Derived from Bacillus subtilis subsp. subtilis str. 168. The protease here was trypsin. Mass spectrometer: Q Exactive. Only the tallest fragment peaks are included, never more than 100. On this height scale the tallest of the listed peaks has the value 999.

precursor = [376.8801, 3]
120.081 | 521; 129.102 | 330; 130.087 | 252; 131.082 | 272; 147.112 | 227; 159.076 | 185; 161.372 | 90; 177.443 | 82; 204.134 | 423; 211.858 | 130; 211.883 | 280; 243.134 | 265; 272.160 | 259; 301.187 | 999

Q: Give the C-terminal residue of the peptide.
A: That is lysine (K).

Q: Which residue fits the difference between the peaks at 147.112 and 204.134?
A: The spacing comes out at 57.022. That corresponds to glycine (G), residue mass 57.021.

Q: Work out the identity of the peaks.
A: y3 at 301.187, y2 at 204.134, y1-H2O at 129.102, a2 at 131.082, internal LE at 243.134, b3 at 272.160, y1-NH3 at 130.087, y1 at 147.112, b2 at 159.076

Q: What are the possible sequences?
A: SALEISNLPGK
Probability correct: 0.99
Could also be: -

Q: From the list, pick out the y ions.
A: y1, y2 and y3.